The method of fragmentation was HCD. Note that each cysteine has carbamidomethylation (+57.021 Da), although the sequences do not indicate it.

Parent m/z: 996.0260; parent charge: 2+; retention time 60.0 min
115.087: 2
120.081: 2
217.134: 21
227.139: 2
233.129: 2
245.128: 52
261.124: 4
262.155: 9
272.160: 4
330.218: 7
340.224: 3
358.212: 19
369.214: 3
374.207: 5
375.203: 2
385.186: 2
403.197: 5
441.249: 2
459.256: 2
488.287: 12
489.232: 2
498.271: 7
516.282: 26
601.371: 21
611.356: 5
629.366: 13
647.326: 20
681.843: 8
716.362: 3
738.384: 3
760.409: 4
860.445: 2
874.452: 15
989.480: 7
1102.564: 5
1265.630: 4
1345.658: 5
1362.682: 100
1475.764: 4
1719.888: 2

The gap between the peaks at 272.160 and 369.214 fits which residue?
The residue matching the gap of 97.054 is proline (P), residue mass 97.053.

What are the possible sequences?
TGLPFIPYLDNLPNFNR 99%

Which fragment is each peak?
647.33 (y5); 760.41 (y6); 874.45 (y7); 989.48 (y8); 1102.56 (y9); 1265.63 (y10); 1362.68 (y11); 681.84 (y11^2); 1475.76 (y12); 738.38 (y12^2); 1719.89 (y14); 860.45 (y14^2); 272.16 (b3); 369.21 (b4); 516.28 (b5); 629.37 (b6); 1345.66 (y11-NH3); 498.27 (b5-H2O); 611.36 (b6-H2O); 488.29 (a5); 601.37 (a6); 217.13 (internal-PF-CO); 233.13 (internal-PY-CO); 245.13 (internal-PF); 261.12 (internal-PY); 358.21 (internal-LPF); 374.21 (internal-IPY); 489.23 (internal-PYLD); 716.36 (internal-PYLDNL); 120.08 (imm. F)

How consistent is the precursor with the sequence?
The calculated value is m/z 996.0229, and the resulting error is +3.1 ppm.

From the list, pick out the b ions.
b3, b4, b5 and b6.

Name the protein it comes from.
Eukaryotic peptide chain release factor GTP-binding subunit ERF3B (GSPT2, Q8IYD1), residues 409 to 425.